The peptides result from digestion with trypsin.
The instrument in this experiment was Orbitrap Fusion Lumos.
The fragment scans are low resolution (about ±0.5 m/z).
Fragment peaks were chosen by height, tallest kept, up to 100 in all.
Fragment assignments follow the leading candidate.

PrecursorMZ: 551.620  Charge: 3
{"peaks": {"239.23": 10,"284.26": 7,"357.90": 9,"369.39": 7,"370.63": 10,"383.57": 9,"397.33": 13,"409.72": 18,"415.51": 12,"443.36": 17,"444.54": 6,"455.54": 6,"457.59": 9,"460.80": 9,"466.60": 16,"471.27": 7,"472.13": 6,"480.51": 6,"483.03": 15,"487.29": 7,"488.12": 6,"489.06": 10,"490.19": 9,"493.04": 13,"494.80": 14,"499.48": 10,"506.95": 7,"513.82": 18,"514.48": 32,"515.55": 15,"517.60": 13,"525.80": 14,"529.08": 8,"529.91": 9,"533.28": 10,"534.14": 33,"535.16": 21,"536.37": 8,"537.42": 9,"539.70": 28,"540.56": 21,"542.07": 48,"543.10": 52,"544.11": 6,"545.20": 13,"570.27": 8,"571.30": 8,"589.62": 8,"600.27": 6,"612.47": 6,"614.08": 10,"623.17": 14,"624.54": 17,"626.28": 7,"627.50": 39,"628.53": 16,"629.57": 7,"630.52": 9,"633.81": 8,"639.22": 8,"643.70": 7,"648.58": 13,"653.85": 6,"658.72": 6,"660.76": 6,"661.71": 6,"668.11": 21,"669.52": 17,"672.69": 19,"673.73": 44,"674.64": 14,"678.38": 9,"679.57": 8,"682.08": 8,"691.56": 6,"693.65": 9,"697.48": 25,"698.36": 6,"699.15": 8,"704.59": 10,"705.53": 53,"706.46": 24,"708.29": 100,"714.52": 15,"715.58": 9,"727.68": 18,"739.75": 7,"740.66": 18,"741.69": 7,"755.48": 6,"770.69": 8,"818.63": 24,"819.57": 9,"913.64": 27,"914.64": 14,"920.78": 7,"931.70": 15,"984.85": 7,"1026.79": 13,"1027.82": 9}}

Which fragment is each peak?
m/z 239.23: b2
m/z 443.36: y3
m/z 457.59: b8^2
m/z 493.04: y8^2
m/z 514.48: y4
m/z 623.17: y10^2
m/z 627.50: y5
m/z 628.53: y5 M+1
m/z 669.52: b6
m/z 672.69: y11^2
m/z 708.29: y12^2
m/z 740.66: y6
m/z 741.69: y6 M+1
m/z 913.64: b8
m/z 914.64: b8 M+1
m/z 984.85: y8
m/z 1026.79: b9
m/z 1027.82: b9 M+1

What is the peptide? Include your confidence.
THAVMEPFIIAMHR, confident, 99%

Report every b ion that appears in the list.
b2, b6, b8 and b9.

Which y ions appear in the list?
y3, y4, y5, y6, y8, y10, y11 and y12.

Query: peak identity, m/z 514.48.
Ion y4 is the peak at m/z 514.48: the last 4 residues (AMHR), charge 1+.

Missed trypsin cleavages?
Zero.